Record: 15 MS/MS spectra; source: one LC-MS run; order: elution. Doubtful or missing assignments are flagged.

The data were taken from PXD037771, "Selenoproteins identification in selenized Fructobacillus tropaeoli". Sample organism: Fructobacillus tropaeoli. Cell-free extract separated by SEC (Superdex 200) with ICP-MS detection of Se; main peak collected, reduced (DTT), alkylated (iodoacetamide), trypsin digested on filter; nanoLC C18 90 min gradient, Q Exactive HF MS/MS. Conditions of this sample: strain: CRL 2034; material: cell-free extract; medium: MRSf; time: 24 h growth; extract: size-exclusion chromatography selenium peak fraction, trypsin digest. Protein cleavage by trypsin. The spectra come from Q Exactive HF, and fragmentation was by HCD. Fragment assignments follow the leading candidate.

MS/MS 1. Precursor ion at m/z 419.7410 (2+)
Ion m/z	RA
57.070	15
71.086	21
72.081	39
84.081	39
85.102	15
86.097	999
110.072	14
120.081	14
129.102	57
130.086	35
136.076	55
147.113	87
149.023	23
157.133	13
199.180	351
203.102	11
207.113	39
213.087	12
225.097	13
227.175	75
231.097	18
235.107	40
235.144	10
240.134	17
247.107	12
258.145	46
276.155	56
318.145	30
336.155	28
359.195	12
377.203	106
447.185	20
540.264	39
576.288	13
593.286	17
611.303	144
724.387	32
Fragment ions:
- imm K-NH3, 84.081
- imm L/I, 86.097
- y1-H2O, 129.102
- y1-NH3, 130.086
- imm Y, 136.076
- y1, 147.113
- a2, 199.180
- internal TE-CO, 203.102
- internal AY-CO, 207.113
- internal TE-H2O, 213.087
- b2, 227.175
- internal TE, 231.097
- internal AY, 235.107
- y2-H2O, 258.145
- y2, 276.155
- internal AYT-H2O, 318.145
- internal AYT, 336.155
- y3-H2O, 359.195
- y3, 377.203
- y4, 540.264
- y5-H2O, 593.286
- y5, 611.303
- y6, 724.387
Proposed peptide: LLAYTEK selected as M+1
Certainty: 99%
Lower-ranked matches: none
Molecular formula: C39H64N8O12; Calculated monoisotopic mass: 836.4644 Da; Observed mass: 837.467 Da (M+1 peak)

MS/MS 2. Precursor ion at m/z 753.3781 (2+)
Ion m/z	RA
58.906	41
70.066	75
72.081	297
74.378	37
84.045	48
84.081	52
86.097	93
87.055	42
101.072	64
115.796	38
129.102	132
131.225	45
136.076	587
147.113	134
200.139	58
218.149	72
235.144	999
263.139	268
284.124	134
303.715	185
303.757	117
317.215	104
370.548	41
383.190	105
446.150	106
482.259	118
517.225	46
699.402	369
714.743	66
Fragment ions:
- imm P, 70.066
- imm V, 72.081
- imm Q-NH3, 84.045
- imm K-NH3, 84.081
- imm Q, 101.072
- y1-H2O, 129.102
- imm Y, 136.076
- y1, 147.113
- y2-H2O, 200.139
- y2, 218.149
- a2, 235.144
- b2, 263.139
- internal PAD, 284.124
- y3, 317.215
- internal VPAD, 383.190
- internal SDDQ, 446.150
- internal PADVV, 482.259
- y7, 699.402
Proposed peptide: YVSDDQVPADVVAK
Certainty: 90%
Lower-ranked matches: none
Molecular formula: C66H104N16O24; Calculated monoisotopic mass: 1504.7409 Da; Error: +0.5 ppm; Protein: Elongation factor Ts (tsf, A0A3F3GZQ5); Observed mass: 1504.742 Da

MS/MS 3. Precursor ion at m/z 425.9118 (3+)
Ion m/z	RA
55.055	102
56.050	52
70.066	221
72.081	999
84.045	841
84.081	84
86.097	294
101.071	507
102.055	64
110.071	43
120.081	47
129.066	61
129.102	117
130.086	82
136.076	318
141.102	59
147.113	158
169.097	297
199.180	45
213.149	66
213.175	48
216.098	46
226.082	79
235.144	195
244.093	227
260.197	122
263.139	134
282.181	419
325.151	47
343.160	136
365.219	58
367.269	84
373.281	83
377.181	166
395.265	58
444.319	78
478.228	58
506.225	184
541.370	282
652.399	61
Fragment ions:
- imm P, 70.066
- imm V, 72.081
- imm E-H2O, 84.045
- imm K-NH3, 84.081
- imm L/I, 86.097
- imm Q, 101.071
- imm E, 102.055
- y1-H2O, 129.102
- y1-NH3, 130.086
- imm Y, 136.076
- internal PA-CO, 141.102
- y1, 147.113
- internal PA, 169.097
- internal NE-CO, 216.098
- internal NE-H2O, 226.082
- a2, 235.144
- internal NE, 244.093
- y2, 260.197
- b2, 263.139
- internal PAL, 282.181
- internal VNE-H2O, 325.151
- internal VNE, 343.160
- y3, 373.281
- b3, 377.181
- internal PALI, 395.265
- y4, 444.319
- a4, 478.228
- b4, 506.225
- y5, 541.370
- y6-NH3, 652.399
Proposed peptide: YVNEVQPALIK selected as M+2
Certainty: 99%
Lower-ranked matches: none
Molecular formula: C59H96N14O17; Calculated monoisotopic mass: 1272.7078 Da; Protein: Large ribosomal subunit protein uL5 (rplE, A0A3F3HBK9); Observed mass: 1274.714 Da (M+2 peak)

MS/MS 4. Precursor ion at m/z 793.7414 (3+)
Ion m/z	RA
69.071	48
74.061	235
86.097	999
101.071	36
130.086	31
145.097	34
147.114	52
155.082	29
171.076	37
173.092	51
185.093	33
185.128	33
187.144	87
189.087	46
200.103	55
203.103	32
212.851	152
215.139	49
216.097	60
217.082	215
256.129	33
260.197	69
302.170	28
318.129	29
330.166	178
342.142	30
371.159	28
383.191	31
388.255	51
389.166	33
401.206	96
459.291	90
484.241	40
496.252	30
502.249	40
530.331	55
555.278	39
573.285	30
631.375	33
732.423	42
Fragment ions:
- y1²⁺, 74.061
- imm L/I, 86.097
- imm Q, 101.071
- y1-NH3, 130.086
- internal AT-CO, 145.097
- y1, 147.114
- internal AT-H2O, 155.082
- internal AT, 173.092
- internal TT-H2O, 185.093
- internal IA, 185.128
- internal TL-CO, 187.144
- a2, 189.087
- internal AQ, 200.103
- internal TT, 203.103
- internal TL, 215.139
- b2, 217.082
- y2, 260.197
- a3, 302.170
- internal TTD, 318.129
- b3, 330.166
- b4-H2O, 383.191
- y3, 388.255
- internal DTTA, 389.166
- b4, 401.206
- y4, 459.291
- b5-H2O, 484.241
- b5, 502.249
- y5, 530.331
- b6-H2O, 555.278
- b6, 573.285
- y6, 631.375
- y7, 732.423
Proposed peptide: TDIATAQNAGTATLTTDTTAAQLK selected as M+1
Certainty: 98%
Lower-ranked matches: none
Molecular formula: C98H168N28O40; Calculated monoisotopic mass: 2377.1973 Da; Protein: Exopolysaccharide export protein/domain GumC/Wzc1 (GumC) (R53137_KAKDMLNK_00104, A0ABN9YNG7); Observed mass: 2378.202 Da (M+1 peak)

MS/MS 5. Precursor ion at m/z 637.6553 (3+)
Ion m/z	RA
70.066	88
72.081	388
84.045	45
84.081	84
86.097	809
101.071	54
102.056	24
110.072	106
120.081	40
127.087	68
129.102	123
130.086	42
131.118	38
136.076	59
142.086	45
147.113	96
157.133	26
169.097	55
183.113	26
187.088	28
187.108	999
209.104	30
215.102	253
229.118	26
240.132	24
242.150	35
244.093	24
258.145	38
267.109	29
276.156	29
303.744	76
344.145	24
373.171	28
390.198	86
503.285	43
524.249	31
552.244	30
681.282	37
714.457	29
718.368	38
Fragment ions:
- imm V, 72.081
- imm E-H2O, 84.045
- imm K-NH3, 84.081
- imm L/I, 86.097
- imm Q, 101.071
- imm E, 102.056
- imm H, 110.072
- y1-H2O, 129.102
- y1-NH3, 130.086
- y1, 147.113
- y3-NH3²⁺, 187.088
- a2, 187.108
- internal AH, 209.104
- b2, 215.102
- internal LD, 229.118
- internal QI, 242.150
- internal NE, 244.093
- y2-H2O, 258.145
- internal HE, 267.109
- y2, 276.156
- internal LDD, 344.145
- y3-NH3, 373.171
- y3, 390.198
- y4, 503.285
- y6, 718.368
Proposed peptide: DVLDDAHELALSQINEK selected as M+1
Certainty: 90%
Lower-ranked matches: none
Molecular formula: C81H132N22O31; Calculated monoisotopic mass: 1908.9429 Da; Protein: Arginine--tRNA ligase (argS, A0ABM9MSD0); Observed mass: 1909.944 Da (M+1 peak)

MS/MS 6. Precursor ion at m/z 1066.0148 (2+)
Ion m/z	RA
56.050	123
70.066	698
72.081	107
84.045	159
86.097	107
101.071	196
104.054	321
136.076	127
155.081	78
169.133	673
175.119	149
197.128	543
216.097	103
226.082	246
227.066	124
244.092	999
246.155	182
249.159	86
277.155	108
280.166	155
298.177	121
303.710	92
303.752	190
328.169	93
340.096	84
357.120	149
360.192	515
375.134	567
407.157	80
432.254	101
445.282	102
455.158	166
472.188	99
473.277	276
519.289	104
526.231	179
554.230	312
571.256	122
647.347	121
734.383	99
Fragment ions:
- imm P, 70.066
- imm V, 72.081
- imm Q-NH3, 84.045
- imm L/I, 86.097
- a1, 101.071
- imm M, 104.054
- imm Y, 136.076
- internal PV-CO, 169.133
- y1, 175.119
- internal PV, 197.128
- a2, 216.097
- b2-H2O, 226.082
- b2-NH3, 227.066
- b2, 244.092
- y2, 246.155
- internal YL-CO, 249.159
- internal YL, 277.155
- internal MPV, 328.169
- b3-H2O, 357.120
- internal PVY, 360.192
- b3, 375.134
- y4, 432.254
- b4-NH3, 455.158
- b4, 472.188
- internal PVYL, 473.277
- y5, 519.289
- b5-NH3, 554.230
- b5, 571.256
- y7, 647.347
- y8, 734.383
Proposed peptide: QDMPVYLYGDTLSGASSVAR selected as M+1
Certainty: 99%
Lower-ranked matches: none
Molecular formula: C92H144N24O32S; Calculated monoisotopic mass: 2129.0099 Da; Protein: Rhodanese-related sulfurtransferase (FTRO_0013790, A0A3F3H1D4); Observed mass: 2130.015 Da (M+1 peak)

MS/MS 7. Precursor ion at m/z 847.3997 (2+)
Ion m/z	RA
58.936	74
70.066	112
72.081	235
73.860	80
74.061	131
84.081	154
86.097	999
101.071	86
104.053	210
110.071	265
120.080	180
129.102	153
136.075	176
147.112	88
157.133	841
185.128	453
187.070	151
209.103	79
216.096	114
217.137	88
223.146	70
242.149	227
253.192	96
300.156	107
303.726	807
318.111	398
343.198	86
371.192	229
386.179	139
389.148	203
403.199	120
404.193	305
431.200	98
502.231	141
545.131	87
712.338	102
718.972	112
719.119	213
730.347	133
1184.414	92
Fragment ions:
- imm P, 70.066
- imm T, 74.061
- imm L/I, 86.097
- imm Q, 101.071
- imm M, 104.053
- imm H, 110.071
- imm F, 120.080
- imm Y, 136.075
- a2, 157.133
- b2, 185.128
- internal GE, 187.070
- b3, 242.149
- internal IGE, 300.156
- internal GEM, 318.111
- a4, 343.198
- b4, 371.192
- y3-H2O, 386.179
- y3, 404.193
- b5, 502.231
- y6-H2O, 712.338
- y6, 730.347
Proposed peptide: AIGEMLYADPTQHTF
Certainty: 85%
Lower-ranked matches: none
Molecular formula: C76H112N18O24S; Calculated monoisotopic mass: 1692.7818 Da; Error: +1.8 ppm; Observed mass: 1692.785 Da

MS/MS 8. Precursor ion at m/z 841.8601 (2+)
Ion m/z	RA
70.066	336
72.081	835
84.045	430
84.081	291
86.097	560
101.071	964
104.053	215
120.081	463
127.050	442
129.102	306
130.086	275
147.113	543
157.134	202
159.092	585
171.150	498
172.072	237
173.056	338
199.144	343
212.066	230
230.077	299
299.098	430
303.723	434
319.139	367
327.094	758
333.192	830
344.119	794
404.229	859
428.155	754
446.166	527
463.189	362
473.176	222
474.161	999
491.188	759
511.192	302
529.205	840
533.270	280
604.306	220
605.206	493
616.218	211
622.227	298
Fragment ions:
- imm E-H2O, 84.045
- imm K-NH3, 84.081
- imm L/I, 86.097
- imm M, 104.053
- imm F, 120.081
- y1-H2O, 129.102
- y1-NH3, 130.086
- y1, 147.113
- imm W, 159.092
- internal GN, 172.072
- b2, 173.056
- b3-H2O, 212.066
- b3, 230.077
- internal GNF, 319.139
- b4-NH3, 327.094
- y2, 333.192
- b4, 344.119
- y3, 404.229
- a5, 463.189
- b5-H2O, 473.176
- b5-NH3, 474.161
- b5, 491.188
- y4, 533.270
- y5, 604.306
- b6-NH3, 605.206
- b6, 622.227
Proposed peptide: N[Deamidated]GGNFMIGGDDAEAWK
Certainty: 98%
Lower-ranked matches: none
Molecular formula: C72H103N19O26S; Calculated monoisotopic mass: 1681.7042 Da; Error: +0.8 ppm; Protein: 6-phosphogluconate dehydrogenase (FTRO_0030920, A0A3F3H2I4); Observed mass: 1681.706 Da

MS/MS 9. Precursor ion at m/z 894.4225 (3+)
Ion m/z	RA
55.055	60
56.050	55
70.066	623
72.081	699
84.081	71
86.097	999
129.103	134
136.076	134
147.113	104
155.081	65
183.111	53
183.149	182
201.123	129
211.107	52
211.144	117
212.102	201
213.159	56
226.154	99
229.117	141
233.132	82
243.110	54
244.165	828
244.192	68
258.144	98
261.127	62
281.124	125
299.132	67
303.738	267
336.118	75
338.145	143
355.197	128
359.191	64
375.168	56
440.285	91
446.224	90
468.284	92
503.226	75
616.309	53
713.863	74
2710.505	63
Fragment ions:
- imm P, 70.066
- imm V, 72.081
- imm K-NH3, 84.081
- imm L/I, 86.097
- y1-H2O, 129.103
- imm Y, 136.076
- y1, 147.113
- internal IS-H2O, 183.111
- internal IS, 201.123
- internal VE-H2O, 211.107
- internal PN, 212.102
- internal LV, 213.159
- y2-H2O, 226.154
- internal VE, 229.117
- a2, 233.132
- internal NQ, 243.110
- y2, 244.165
- internal SGL, 258.144
- b2, 261.127
- internal PNS-H2O, 281.124
- internal PNS, 299.132
- internal DGY, 336.118
- y3, 359.191
- b3, 375.168
- y4, 446.224
- b4, 503.226
- b5, 616.309
Proposed peptide: M[Oxidation]LNQLEMPNSGLVEVDGYDISDPK selected as M+1
Certainty: 90%
Lower-ranked matches: none
Molecular formula: C114H182N28O42S2; Calculated monoisotopic mass: 2679.2408 Da; Protein: ATPase component (GlnQ) (glnQ, A0A3F3HA98); Observed mass: 2680.246 Da (M+1 peak)

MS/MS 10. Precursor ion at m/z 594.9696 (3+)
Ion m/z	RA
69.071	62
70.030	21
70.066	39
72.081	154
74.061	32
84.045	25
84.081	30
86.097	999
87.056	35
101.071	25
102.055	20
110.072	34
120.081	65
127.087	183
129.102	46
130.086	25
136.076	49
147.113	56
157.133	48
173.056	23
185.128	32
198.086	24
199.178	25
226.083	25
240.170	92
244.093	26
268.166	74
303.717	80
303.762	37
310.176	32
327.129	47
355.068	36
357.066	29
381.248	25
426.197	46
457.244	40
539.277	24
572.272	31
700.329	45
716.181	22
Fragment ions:
- imm V, 72.081
- y1²⁺, 74.061
- imm E-H2O, 84.045
- imm K-NH3, 84.081
- imm L/I, 86.097
- imm N, 87.056
- a1, 102.055
- imm F, 120.081
- y1-H2O, 129.102
- y1-NH3, 130.086
- imm Y, 136.076
- y1, 147.113
- internal LA-CO, 157.133
- internal GN[Deamidated], 173.056
- internal LA, 185.128
- b2-H2O, 226.083
- b2, 244.093
- y2, 310.176
- b3-H2O, 327.129
- b4-H2O, 426.197
- y3, 457.244
- b5-H2O, 539.277
- y4, 572.272
- y6, 700.329
Proposed peptide: ENTVILAIGGN[Deamidated]GADFYK
Certainty: 80%
Lower-ranked matches: none
Observed mass: 1781.887 Da

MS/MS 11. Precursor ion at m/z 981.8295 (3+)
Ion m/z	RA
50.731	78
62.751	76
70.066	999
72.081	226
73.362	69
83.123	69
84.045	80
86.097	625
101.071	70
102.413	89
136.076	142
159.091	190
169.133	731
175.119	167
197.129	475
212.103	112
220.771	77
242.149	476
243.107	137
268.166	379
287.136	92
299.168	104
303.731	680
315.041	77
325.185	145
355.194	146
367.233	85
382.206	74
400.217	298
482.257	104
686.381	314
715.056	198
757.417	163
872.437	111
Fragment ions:
- imm P, 70.066
- imm V, 72.081
- imm E-H2O, 84.045
- imm L/I, 86.097
- imm Q, 101.071
- imm Y, 136.076
- imm W, 159.091
- internal PV-CO, 169.133
- y1, 175.119
- internal PV, 197.129
- internal PN, 212.103
- b2, 242.149
- internal NQ, 243.107
- internal PVA, 268.166
- y2-NH3, 287.136
- b3, 299.168
- internal PNI, 325.185
- internal SPVA, 355.194
- internal PVAV, 367.233
- b4-H2O, 382.206
- b4, 400.217
- internal PVAVD, 482.257
- y6, 686.381
- y7, 757.417
- y8, 872.437
Proposed peptide: IQGTPNITSYWNQGGSPVAVDAPTALER selected as M+1
Certainty: 90%
Lower-ranked matches: none
Molecular formula: C129H200N36O43; Calculated monoisotopic mass: 2941.4570 Da; Observed mass: 2942.467 Da (M+1 peak)

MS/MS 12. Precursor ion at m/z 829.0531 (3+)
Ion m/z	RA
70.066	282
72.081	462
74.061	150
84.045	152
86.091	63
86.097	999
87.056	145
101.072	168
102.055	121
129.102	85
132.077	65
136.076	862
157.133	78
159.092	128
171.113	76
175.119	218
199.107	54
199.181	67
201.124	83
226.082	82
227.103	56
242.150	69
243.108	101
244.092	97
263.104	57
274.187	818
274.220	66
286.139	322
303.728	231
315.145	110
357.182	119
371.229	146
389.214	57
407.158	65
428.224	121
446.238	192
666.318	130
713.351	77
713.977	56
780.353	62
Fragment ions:
- imm V, 72.081
- imm T, 74.061
- imm E-H2O, 84.045
- imm L/I, 86.097
- imm N, 87.056
- imm Q, 101.072
- imm E, 102.055
- imm Y, 136.076
- imm W, 159.092
- b2, 171.113
- y1, 175.119
- internal IQ, 242.150
- internal NQ, 243.108
- internal QD, 244.092
- y2, 274.187
- b3, 286.139
- internal GWA, 315.145
- y3, 389.214
- internal QDY, 407.158
- y4-H2O, 428.224
- y4, 446.238
- y6, 666.318
- b7, 713.351
- y7, 780.353
Proposed peptide: IGDIGWAIQDYTENQNGYGDVR selected as M+1
Certainty: 90%
Lower-ranked matches: none
Molecular formula: C108H158N30O38; Calculated monoisotopic mass: 2483.1353 Da; Protein: Methionine aminopeptidase (map, A0A3F3GYI9); Observed mass: 2484.137 Da (M+1 peak)

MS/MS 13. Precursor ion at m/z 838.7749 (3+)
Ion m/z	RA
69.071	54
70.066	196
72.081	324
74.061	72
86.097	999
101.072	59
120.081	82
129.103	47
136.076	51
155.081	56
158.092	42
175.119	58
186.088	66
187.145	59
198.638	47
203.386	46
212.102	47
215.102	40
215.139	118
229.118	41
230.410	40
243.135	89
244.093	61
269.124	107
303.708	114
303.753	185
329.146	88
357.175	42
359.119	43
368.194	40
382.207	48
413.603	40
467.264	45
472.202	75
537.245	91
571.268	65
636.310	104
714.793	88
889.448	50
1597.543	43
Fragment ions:
- imm P, 70.066
- imm V, 72.081
- imm T, 74.061
- imm L/I, 86.097
- internal PG, 155.081
- y1-NH3, 158.092
- y1, 175.119
- internal AN, 186.088
- internal NP, 212.102
- internal DV, 215.102
- a2, 215.139
- b2, 243.135
- internal EN, 244.093
- y5²⁺, 269.124
- internal NDV, 329.146
- b3, 357.175
- internal END, 359.119
- y7²⁺, 368.194
- b4, 472.202
- y5, 537.245
- b5, 571.268
- y6, 636.310
- y9, 889.448
Proposed peptide: IENDVIASVVGGATIANPGVVGM[Oxidation]ASR selected as M+1
Certainty: 90%
Lower-ranked matches: none
Molecular formula: C106H181N31O37S; Calculated monoisotopic mass: 2512.2955 Da; Observed mass: 2513.303 Da (M+1 peak)

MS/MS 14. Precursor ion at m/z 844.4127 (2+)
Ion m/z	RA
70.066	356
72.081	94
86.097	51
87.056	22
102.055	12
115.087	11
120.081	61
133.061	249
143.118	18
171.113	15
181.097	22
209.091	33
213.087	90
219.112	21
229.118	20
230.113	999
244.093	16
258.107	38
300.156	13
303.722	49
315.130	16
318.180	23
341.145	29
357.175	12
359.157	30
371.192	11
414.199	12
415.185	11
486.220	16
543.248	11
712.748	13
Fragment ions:
- imm P, 70.066
- imm V, 72.081
- imm L/I, 86.097
- imm N, 87.056
- imm E, 102.055
- a2, 115.087
- imm F, 120.081
- y1, 133.061
- internal AV-CO, 143.118
- internal AV, 171.113
- y2-NH3, 213.087
- internal FA, 219.112
- internal DL, 229.118
- y2, 230.113
- internal NE, 244.093
- b3, 258.107
- internal ADL, 300.156
- internal NEA, 315.130
- internal AVF, 318.180
- y3-H2O, 341.145
- internal LNE, 357.175
- y3, 359.157
- b4, 371.192
- internal NEAV, 414.199
- internal ADLD, 415.185
- b5, 486.220
Proposed peptide: AADLDLNEAVFAVEPN
Certainty: 90%
Lower-ranked matches: none
Molecular formula: C74H114N18O27; Calculated monoisotopic mass: 1686.8101 Da; Error: +0.5 ppm; Protein: Large ribosomal subunit protein uL4 (rplD, A0A3F3H028); Observed mass: 1686.811 Da

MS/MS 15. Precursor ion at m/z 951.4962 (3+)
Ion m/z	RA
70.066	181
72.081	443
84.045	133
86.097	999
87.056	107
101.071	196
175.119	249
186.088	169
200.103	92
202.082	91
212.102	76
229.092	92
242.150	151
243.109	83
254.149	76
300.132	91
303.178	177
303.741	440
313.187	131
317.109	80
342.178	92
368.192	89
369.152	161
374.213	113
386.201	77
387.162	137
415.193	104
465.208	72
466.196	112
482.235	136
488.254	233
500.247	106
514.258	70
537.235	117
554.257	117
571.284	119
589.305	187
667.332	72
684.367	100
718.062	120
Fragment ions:
- imm P, 70.066
- imm V, 72.081
- imm Q-NH3, 84.045
- imm L/I, 86.097
- imm N, 87.056
- imm Q, 101.071
- y1, 175.119
- b2, 186.088
- internal QA, 200.103
- internal NS, 202.082
- internal PN, 212.102
- internal NN, 229.092
- internal LQ, 242.150
- internal NQ, 243.109
- b3, 300.132
- y2, 303.178
- internal LQA, 313.187
- internal SND, 317.109
- internal NQV, 342.178
- b4-H2O, 369.152
- y3, 374.213
- internal NSLA, 386.201
- b4, 387.162
- internal TANQ, 415.193
- b5-H2O, 482.235
- y4, 488.254
- b5, 500.247
- b6-NH3, 554.257
- b6, 571.284
- y5, 589.305
- b7, 684.367
Proposed peptide: ANNSLAITANQVLQAISNDPNLTNAQR selected as M+1
Certainty: 90%
Lower-ranked matches: none
Molecular formula: C118H199N39O43; Calculated monoisotopic mass: 2850.4584 Da; Protein: Extracellular matrix binding protein (FTRO_0010660, A0A3F3HCC6); Observed mass: 2851.467 Da (M+1 peak)